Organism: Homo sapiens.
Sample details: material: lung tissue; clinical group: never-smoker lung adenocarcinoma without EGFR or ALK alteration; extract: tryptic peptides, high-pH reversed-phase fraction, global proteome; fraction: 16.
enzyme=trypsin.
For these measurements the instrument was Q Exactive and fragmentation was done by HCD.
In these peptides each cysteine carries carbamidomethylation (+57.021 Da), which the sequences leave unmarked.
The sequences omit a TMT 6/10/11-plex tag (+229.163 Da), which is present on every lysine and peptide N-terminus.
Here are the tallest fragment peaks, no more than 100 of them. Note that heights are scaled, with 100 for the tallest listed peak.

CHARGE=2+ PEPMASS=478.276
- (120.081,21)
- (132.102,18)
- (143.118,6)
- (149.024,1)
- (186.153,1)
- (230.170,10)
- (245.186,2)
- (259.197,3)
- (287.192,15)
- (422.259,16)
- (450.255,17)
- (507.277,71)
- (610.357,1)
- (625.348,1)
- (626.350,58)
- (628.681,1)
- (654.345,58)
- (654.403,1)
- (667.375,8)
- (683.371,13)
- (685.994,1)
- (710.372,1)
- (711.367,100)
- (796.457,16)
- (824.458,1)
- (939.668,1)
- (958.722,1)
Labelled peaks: {"y1": 132.10, "y2": 245.19, "b1": 287.19, "b2": 450.26, "b3": 507.28, "b4": 654.35, "b5": 711.37, "b6": 824.46, "a1": 259.20, "a2": 422.26, "a4": 626.35, "a5": 683.37, "a6": 796.46, "Imm-F": 120.08, "intact tag": 230.17}
Best candidate: GYGFGLI (99%)
Modifications: only the fixed ones
Monoisotopic mass: 954.5378 Da
Bond coverage: 6 of 6
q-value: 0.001
Protein: Non-selective voltage-gated ion channel VDAC1 (VDAC1, P21796)
Position in protein: 21-27
Termini: one end was not made by the enzyme
Order not fixed by the main ion series: none